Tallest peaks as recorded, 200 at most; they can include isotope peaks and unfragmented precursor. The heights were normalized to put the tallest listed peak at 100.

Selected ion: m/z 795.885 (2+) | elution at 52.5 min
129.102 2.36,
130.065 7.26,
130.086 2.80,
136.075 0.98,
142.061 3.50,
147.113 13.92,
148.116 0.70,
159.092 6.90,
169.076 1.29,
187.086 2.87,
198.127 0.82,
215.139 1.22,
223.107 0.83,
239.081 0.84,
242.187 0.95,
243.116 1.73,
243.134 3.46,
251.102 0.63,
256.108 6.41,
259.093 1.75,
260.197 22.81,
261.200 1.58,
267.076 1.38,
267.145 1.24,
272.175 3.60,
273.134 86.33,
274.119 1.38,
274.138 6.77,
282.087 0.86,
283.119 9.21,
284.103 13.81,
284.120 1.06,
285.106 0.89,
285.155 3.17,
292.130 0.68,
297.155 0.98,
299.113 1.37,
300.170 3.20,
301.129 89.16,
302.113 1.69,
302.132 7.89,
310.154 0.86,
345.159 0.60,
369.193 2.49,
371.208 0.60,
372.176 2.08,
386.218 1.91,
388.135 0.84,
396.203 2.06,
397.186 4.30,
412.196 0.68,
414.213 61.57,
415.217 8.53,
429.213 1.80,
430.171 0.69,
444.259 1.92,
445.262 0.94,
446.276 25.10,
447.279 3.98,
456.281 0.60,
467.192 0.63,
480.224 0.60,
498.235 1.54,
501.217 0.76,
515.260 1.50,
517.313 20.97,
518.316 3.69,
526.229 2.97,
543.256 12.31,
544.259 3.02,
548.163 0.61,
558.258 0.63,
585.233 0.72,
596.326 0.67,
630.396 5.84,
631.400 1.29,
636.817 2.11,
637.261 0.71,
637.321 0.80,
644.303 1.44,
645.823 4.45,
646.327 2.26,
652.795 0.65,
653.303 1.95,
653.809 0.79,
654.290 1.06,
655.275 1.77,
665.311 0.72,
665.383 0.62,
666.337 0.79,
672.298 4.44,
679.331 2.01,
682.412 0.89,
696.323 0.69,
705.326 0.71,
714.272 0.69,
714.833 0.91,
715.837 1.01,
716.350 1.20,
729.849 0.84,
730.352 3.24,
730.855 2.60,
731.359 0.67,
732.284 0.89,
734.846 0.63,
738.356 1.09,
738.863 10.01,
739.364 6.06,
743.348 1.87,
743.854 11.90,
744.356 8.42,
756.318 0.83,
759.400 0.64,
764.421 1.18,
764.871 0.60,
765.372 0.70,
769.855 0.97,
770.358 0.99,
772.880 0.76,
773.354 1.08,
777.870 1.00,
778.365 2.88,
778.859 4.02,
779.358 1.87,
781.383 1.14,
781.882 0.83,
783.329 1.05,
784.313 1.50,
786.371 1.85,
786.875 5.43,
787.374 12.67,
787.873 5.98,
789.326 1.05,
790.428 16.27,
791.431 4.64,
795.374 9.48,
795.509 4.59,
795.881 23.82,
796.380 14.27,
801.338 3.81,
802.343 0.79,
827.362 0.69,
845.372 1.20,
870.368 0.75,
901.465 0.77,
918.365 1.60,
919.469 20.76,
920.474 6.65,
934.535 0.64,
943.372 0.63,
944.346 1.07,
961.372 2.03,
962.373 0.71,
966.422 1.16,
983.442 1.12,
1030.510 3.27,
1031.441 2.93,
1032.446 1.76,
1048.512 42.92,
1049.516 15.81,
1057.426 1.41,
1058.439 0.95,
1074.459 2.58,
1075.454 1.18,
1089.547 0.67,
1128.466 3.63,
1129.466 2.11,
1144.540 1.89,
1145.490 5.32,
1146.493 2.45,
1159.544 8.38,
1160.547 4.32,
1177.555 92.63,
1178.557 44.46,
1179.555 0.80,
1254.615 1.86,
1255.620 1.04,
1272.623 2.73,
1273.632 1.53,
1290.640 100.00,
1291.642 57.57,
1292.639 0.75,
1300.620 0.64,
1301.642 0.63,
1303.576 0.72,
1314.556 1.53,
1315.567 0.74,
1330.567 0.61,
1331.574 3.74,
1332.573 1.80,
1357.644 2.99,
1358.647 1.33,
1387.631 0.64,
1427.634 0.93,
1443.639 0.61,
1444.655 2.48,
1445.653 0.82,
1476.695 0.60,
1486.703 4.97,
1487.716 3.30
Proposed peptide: NWLEEEC(cam)IAWLK
Confidence: 0.99
Elemental formula: C73H107N17O21S | Matched intensity: 86%
Fragment ions:
y(1)-H2O	129.102
y(1)-NH3	130.086
y(1)	147.113
y(1) M+1	148.116
immonium W	159.092
internal LE-CO	215.139
y(2)-H2O	242.187
internal LE	243.134
internal EE	259.093
y(2)	260.197
y(2) M+1	261.200
internal WL-CO	272.175
a(2)	273.134
internal C(cam)I	274.119
a(2) M+1	274.138
b(2)-H2O	283.119
b(2)-NH3	284.103
b(2)-H2O M+1	284.120
b(2)-NH3 M+1	285.106
internal WL	300.170
b(2)	301.129
b(2) M+1	302.132
internal C(cam)IA	345.159
internal IAW	371.208
internal LEE	372.176
a(3)	386.218
internal EEE	388.135
b(3)-H2O	396.203
b(3)-NH3	397.186
b(3)	414.213
b(3) M+1	415.217
internal WLE	429.213
y(3)	446.276
y(3) M+1	447.279
internal LEEE	501.217
a(4)	515.260
y(4)	517.313
y(4) M+1	518.316
b(4)-NH3	526.229
b(4)	543.256
b(4) M+1	544.259
internal EEEC(cam)	548.163
internal WLEE	558.258
y(5)	630.396
y(5) M+1	631.400
y(10)-H2O++	636.817
y(10)-H2O++ M+1	637.321
a(5)	644.303
y(10)++	645.823
y(10)++ M+1	646.327
b(5)-H2O	654.290
b(5)-NH3	655.275
b(5)	672.298
y(11)-NH3++	730.352
y(11)-NH3++ M+1	730.855
y(11)-NH3++ M+2	731.359
y(11)++	738.863
y(11)++ M+1	739.364
b(6)-H2O	783.329
b(6)-NH3	784.313
prec-H2O++	786.875
prec-NH3++	787.374
prec-NH3++ M+1	787.873
y(6)	790.428
y(6) M+1	791.431
prec++	795.881
prec++ M+1	796.380
b(6)	801.338
b(6) M+1	802.343
y(7)-H2O	901.465
y(7)	919.469
y(7) M+1	920.474
b(7)-NH3	944.346
b(7)	961.372
b(7) M+1	962.373
y(8)-H2O	1030.510
y(8)	1048.512
y(8) M+1	1049.516
b(8)-NH3	1057.426
b(8)-NH3 M+1	1058.439
b(8)	1074.459
b(8) M+1	1075.454
b(9)-NH3	1128.466
b(9)-NH3 M+1	1129.466
b(9)	1145.490
b(9) M+1	1146.493
y(9)-H2O	1159.544
y(9)-H2O M+1	1160.547
y(9)	1177.555
y(9) M+1	1178.557
y(9) M+2	1179.555
y(10)-H2O	1272.623
y(10)-H2O M+1	1273.632
y(10)	1290.640
y(10) M+1	1291.642
y(10) M+2	1292.639
a(10)	1303.576
b(10)-NH3	1314.556
b(10)-NH3 M+1	1315.567
b(10)	1331.574
b(10) M+1	1332.573
b(11)-NH3	1427.634
b(11)	1444.655
b(11) M+1	1445.653

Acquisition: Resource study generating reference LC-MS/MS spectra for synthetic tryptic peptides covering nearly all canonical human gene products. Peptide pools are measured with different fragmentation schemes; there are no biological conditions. Sample details: run type: standard. The experiment used HCD for fragmentation. Source: synthetic peptides.